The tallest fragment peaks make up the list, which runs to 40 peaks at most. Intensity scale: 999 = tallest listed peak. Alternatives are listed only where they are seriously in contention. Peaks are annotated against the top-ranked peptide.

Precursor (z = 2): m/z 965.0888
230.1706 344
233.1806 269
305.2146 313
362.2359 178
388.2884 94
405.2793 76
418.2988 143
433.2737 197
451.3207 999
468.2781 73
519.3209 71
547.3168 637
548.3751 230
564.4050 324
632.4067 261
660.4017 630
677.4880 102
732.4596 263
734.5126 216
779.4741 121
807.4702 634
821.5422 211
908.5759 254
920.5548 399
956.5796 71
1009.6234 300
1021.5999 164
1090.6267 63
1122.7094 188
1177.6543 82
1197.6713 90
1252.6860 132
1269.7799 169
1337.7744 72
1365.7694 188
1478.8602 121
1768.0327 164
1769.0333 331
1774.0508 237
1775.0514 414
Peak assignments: 451.3207 y1, 547.3168 b3, 807.4702 b5, 660.4017 b4, 920.5548 b6, 564.4050 y2, 305.2146 intact tag, 1009.6234 y7, 632.4067 a4, 908.5759 y6, 734.5126 y4, 821.5422 y5, 433.2737 b2, 1365.7694 b11, 1122.7094 y8, 362.2359 b1, 1269.7799 y9, 1021.5999 b7, 1252.6860 b10, 779.4741 a5, 1478.8602 b12, 677.4880 y3, 1177.6543 b9-18, 405.2793 a2, 1337.7744 a11, 519.3209 a3, 956.5796 parent-17^2, 1090.6267 b8-18
Peptide candidates:
#1 (+304.21)-GANIFLTSSGLIK(+304.21) 99%
Mods: a TMTpro tag on the N-terminus and a TMTpro tag on K13
Chemical formula: C76[13C]14H151N17[15N]4O24
Calculated monoisotopic mass: 1928.1592 Da
Share of listed intensity explained: 73%
Backbone bonds with an ion: 12 of 12
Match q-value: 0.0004
Protein's organism: Homo sapiens
Precursor neutral mass: 1928.163 Da

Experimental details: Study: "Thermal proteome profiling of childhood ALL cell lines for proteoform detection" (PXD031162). Sample source (organism): Homo sapiens. Sample details: material: cells; health: childhood B cell precursor acute lymphoblastic leukemia; extract: soluble protein after heat treatment; fraction: 56. For digestion, trypsin was used. Mass spectrometer Q Exactive HF, fragmentation HCD.